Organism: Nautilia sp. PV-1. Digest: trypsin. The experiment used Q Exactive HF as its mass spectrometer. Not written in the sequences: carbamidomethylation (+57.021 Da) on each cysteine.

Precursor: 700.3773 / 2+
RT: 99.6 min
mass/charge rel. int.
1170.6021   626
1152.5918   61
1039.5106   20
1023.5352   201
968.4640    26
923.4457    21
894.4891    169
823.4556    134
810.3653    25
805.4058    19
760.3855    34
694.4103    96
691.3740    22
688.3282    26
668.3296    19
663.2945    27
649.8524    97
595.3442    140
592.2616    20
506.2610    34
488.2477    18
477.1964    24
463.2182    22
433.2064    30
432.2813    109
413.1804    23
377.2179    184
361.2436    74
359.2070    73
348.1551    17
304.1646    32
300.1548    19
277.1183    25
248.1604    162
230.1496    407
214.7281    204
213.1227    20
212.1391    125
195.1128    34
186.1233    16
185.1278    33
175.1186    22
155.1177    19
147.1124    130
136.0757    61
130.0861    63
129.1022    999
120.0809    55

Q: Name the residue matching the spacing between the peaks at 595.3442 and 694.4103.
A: It works out to 99.0661, which fits valine (V) (residue mass 99.0684).

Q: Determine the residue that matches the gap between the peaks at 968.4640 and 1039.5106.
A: A gap of 71.0466 fits alanine (A), residue mass 71.0371.

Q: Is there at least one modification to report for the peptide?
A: No, none.

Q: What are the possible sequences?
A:
1) TKFEAEVYALTK, confident

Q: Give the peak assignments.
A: 147.11 (y1); 248.16 (y2); 361.24 (y3); 432.28 (y4); 595.34 (y5); 694.41 (y6); 823.46 (y7); 894.49 (y8); 1023.54 (y9); 1170.60 (y10); 649.85 (y11^2); 230.15 (b2); 377.22 (b3); 506.26 (b4); 805.41 (b7); 968.46 (b8); 1039.51 (b9); 1152.59 (b10); 129.10 (y1-H2O); 130.09 (y1-NH3); 212.14 (b2-H2O); 213.12 (b2-NH3); 359.21 (b3-H2O); 488.25 (b4-H2O); 688.33 (b6-H2O); 691.37 (precursor-H2O^2); 185.13 (int AL); 277.12 (int FE); 300.15 (int AEV); 348.16 (int FEA); 463.22 (int AEVY); 477.20 (int FEAE); 120.08 (Imm-F); 136.08 (Imm-Y)